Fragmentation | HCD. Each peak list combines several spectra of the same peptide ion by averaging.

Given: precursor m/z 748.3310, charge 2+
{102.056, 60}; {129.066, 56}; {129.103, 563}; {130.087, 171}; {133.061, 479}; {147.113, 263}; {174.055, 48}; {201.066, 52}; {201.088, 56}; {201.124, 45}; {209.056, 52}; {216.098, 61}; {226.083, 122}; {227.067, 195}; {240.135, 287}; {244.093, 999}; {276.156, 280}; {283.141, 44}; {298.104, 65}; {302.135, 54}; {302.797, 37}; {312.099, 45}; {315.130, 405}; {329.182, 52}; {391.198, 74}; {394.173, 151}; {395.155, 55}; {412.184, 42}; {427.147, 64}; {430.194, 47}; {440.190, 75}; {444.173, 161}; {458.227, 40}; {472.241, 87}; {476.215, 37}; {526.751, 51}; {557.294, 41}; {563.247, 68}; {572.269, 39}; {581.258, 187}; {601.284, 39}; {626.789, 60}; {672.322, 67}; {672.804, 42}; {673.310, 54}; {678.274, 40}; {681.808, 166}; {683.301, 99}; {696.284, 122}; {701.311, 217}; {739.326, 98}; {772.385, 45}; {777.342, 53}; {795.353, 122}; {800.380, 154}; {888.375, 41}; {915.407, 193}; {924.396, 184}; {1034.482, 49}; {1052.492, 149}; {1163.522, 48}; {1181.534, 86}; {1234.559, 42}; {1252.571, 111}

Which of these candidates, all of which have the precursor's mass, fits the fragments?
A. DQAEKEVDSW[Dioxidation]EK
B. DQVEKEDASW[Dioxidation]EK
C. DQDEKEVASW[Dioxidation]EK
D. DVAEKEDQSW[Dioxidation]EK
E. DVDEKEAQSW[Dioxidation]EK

Pick A, DQAEKEVDSW[Dioxidation]EK.

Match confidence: 99%
Fragment annotation:
* 244.09 = b2
* 129.10 = y1-H2O
* 315.13 = b3
* 276.16 = y2
* 147.11 = y1
* 701.31 = b6
* 227.07 = b2-NH3
* 915.41 = b8
* 581.26 = y4
* 924.40 = y7
* 130.09 = y1-NH3
* 681.81 = y11-H2O 2+
* 444.17 = b4
* 800.38 = b7
* 1052.49 = y8
* 696.28 = y5
* 795.35 = y6
* 226.08 = b2-H2O
* 1252.57 = y10
* 683.30 = b6-H2O
* 739.33 = prec-H2O 2+
* 472.24 = int. KEVD
* 1181.53 = y9
* 563.25 = y4-H2O
* 298.10 = b3-NH3
* 427.15 = b4-NH3
* 216.10 = a2
* 102.06 = Imm-E
* 626.79 = y10 2+
* 201.09 = int. AE
* 302.14 = int. VDS
* 673.31 = a6
* 777.34 = y6-H2O
* 329.18 = int. AEK
* 526.75 = y8 2+
* 1034.48 = y8-H2O
* 1163.52 = y9-H2O
* 772.39 = a7
* 1234.56 = y10-H2O
* 458.23 = int. AEKE
* 678.27 = y5-H2O
* 572.27 = b5
* 476.22 = y3-H2O